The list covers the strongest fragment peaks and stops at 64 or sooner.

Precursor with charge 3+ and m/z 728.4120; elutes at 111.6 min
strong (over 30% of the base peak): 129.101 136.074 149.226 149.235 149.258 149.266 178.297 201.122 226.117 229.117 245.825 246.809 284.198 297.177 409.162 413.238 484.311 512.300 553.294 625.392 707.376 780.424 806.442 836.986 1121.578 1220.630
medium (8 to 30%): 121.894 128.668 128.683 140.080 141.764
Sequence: VELGIIPQIVDTVVFIENGK, 90%
Modifications: none
Formula: C101H167N23O30
Theoretical neutral mass: 2182.2249 Da
Matched intensity: 50%
Cleavages seen: 7 of 19
Labelled peaks: 806.442 is y_7+; 229.117 is b_2+; 707.376 is y_6+; 1121.578 is y_10+; 625.392 is b_6+; 553.294 is int. PQIVD; 201.122 is a_2+; 1220.630 is y_11+; 413.238 is int. ELGI; 284.198 is int. LGI; 512.300 is b_5+; 484.311 is a_5+; 129.101 is y_1-H2O+

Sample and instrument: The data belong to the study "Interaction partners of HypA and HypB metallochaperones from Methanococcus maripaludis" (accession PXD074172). Sample organism: Methanococcus maripaludis. The study identifies proteins that interact with the nickel metallochaperones HypA and HypB in the methanogen Methanococcus maripaludis. Strep-tagged HypA or HypB was overexpressed in M. maripaludis and affinity purified, and co-purifying proteins were identified by LC-MS/MS. Conditions of this sample: material: Strep-Tactin affinity-purified protein complexes. Protein digestion was performed with trypsin. The instrument used was Orbitrap Fusion Lumos.